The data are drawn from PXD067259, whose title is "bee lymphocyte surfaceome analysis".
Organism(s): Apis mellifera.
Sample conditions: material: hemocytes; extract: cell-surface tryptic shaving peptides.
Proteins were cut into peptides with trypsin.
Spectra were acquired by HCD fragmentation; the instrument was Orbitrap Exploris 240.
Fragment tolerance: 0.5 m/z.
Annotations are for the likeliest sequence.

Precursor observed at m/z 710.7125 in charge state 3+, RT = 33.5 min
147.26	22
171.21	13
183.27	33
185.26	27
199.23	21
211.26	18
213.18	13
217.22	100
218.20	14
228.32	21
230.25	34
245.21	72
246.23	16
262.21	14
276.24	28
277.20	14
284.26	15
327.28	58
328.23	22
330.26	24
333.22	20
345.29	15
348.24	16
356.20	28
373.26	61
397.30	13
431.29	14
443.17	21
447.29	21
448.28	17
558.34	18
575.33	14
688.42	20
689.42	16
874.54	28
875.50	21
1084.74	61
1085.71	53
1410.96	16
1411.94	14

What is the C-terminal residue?
K (lysine).

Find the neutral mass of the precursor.
2129.116 Da. Working: subtract the proton mass 1.00728 from the m/z, then multiply by 3.

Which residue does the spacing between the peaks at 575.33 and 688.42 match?
Observed difference: 113.09. Matching residue: leucine or isoleucine (L/I). Residue mass: 113.08.

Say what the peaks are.
| m/z | ion |
|---|---|
| 147.26 | y1 |
| 276.24 | y2 |
| 333.22 | y3 |
| 447.29 | y4 |
| 575.33 | y5 |
| 688.42 | y6 |
| 874.54 | y8 |
| 1084.74 | y10 |
| 1410.96 | y13 |
| 245.21 | b2 |
| 373.26 | b3 |
| 558.34 | y5-NH3 |
| 356.20 | b3-NH3 |
| 217.22 | a2 |
| 345.29 | a3 |
| 1411.94 | y13 M+1 |

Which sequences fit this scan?
PFQPSYPTKPISVLQNGEK [high, 99%]

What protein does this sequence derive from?
Uncharacterized protein LOC552728 (LOC552728, A0A7M7MPW4), residues 87 to 105.